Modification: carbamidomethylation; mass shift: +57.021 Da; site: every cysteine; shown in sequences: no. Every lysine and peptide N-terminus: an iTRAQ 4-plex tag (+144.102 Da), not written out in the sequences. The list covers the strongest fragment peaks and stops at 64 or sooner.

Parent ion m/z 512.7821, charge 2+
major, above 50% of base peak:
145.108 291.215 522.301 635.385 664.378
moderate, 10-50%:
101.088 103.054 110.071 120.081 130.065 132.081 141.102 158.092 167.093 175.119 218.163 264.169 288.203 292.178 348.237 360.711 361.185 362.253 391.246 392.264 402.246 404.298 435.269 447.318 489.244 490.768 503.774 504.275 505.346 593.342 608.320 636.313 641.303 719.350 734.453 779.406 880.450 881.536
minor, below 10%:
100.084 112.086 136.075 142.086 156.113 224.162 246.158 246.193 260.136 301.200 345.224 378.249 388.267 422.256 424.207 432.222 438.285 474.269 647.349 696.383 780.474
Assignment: TDAGFTLR, very strong, 99%
PTMs: only the fixed ones
Bond coverage: 7 of 7
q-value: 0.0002
Organism: Homo sapiens
Precursor neutral mass: 1023.550 Da
Residues the ladder does not order: none
Interpreted peaks: 112.09 Imm-R-NH3, 120.08 Imm-F, 145.11 cleaved tag, 158.09 y1-NH3, 175.12 y1, 218.16 a1, 246.16 b1, 288.20 y2, 361.19 b2, 432.22 b3, 489.24 b4, 503.77 parent-H2O²⁺, 593.34 y5, 608.32 a5, 636.31 b5, 647.35 y6-NH3, 664.38 y6, 719.35 b6-H2O, 779.41 y7

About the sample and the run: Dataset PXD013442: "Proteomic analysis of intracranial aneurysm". The biological material was derived from Homo sapiens. The sample: material: brain vessel tissue; groups in itraq mix: control and three intracranial aneurysm subgroups (pooled). For digestion, trypsin was used. Instrument: LTQ Orbitrap; fragmentation: HCD.